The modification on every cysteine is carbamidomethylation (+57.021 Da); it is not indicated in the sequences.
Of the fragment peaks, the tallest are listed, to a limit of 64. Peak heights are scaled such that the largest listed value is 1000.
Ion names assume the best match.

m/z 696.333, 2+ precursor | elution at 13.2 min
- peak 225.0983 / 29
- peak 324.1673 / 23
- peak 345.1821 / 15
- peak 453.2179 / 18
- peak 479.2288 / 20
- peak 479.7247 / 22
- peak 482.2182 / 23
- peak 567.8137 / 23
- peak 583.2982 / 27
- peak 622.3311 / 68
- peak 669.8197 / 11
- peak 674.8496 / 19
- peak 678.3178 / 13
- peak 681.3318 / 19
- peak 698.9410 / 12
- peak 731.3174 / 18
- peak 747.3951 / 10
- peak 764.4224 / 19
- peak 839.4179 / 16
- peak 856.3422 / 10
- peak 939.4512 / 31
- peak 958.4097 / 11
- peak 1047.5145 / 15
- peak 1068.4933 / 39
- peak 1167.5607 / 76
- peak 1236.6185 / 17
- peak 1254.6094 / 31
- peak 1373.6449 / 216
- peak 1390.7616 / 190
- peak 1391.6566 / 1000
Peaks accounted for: 622.3311 y5, 939.4512 y8, 1068.4933 y9, 1167.5607 y10, 1254.6094 y11, 225.0983 b2, 324.1673 b3, 1391.6566 precursor
Proposed sequence: HSVETTDNAYVR
Probability: 90%
PTMs: none | Molecular formula: C58H90N18O22 | Share of listed intensity explained: 64% | Bonds covered: 5 of 11 | Protein match: HlyD family secretion protein (BruAb2_0750, Q577N2) | Position in protein: 35-46 | Precursor neutral mass: 1390.651 Da | Stretches of unproven order: T5-D7, N8-R12

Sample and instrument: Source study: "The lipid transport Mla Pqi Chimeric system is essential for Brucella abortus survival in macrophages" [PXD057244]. The sample is from Brucella abortus. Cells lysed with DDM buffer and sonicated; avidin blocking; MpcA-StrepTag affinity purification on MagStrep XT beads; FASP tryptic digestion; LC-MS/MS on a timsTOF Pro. Recorded for this sample: material: cell lysate; extract: Strep-tag affinity pull-down of MpcA (MagStrep XT beads). Proteins were proteolysed with trypsin. Spectrometer: timsTOF Pro.